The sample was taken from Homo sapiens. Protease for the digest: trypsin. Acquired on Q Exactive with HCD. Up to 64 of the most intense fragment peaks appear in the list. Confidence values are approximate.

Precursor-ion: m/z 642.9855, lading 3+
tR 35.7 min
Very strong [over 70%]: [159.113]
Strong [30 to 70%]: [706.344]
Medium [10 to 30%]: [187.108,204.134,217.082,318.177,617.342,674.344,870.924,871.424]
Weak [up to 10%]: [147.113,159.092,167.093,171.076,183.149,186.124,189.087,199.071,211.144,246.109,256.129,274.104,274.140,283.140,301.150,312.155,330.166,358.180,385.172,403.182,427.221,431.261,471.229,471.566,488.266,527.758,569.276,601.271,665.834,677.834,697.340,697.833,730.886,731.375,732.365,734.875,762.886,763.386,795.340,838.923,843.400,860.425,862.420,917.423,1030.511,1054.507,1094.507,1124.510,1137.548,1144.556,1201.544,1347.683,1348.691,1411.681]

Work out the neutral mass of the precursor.
1925.935 Da, where the mass equals 3 times (m/z − 1.00728).

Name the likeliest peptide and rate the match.
1) SVSELPIM(+15.99)H(+57.02)QDWLNGK - highly likely, 90%

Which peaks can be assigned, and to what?
y(1) (147.113), imm W (159.092), a(2) (159.113), internal-LP-CO (183.149), y(2)-H2O (186.124), b(2) (187.108), internal-SE-CO (189.087), internal-SE-H2O (199.071), y(2) (204.134), internal-LP (211.144), internal-SE (217.082), b(3)-H2O (256.129), b(3) (274.140), y(3)-NH3 (301.150), internal-SEL-H2O (312.155), y(3) (318.177), internal-SEL (330.166), internal-PIM(+15.99) (358.180), b(4)-H2O (385.172), b(4) (403.182), internal-SELP (427.221), y(4) (431.261), y(8)²⁺ (527.758), y(9)-CH4SO²⁺ (569.276), y(9)²⁺ (601.271), y(5) (617.342), y(11)-CH4SO²⁺ (674.344), y(11)-H2O²⁺ (697.340), y(11)-NH3²⁺ (697.833), y(11)²⁺ (706.344), y(12)-CH4SO²⁺ (730.886), y(6) (732.365), y(12)²⁺ (762.886), y(12)²⁺ M+1 (763.386), y(14)-CH4SO²⁺ (838.923), y(7)-NH3 (843.400), y(7) (860.425), y(14)²⁺ (870.924), y(14)²⁺ M+1 (871.424), y(8) (1054.507), y(9)-CH4SO (1137.548), y(9) (1201.544), y(11)-CH4SO (1347.683), y(11)-CH4SO M+1 (1348.691), y(11) (1411.681)

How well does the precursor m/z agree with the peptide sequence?
Error +2.1 ppm vs. calculated m/z 642.9841.

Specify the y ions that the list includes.
y1, y2, y3, y4, y5, y6, y7, y8, y9, y11, y12 and y14.

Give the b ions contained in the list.
b2, b3 and b4.

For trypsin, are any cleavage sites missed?
No missed cleavages.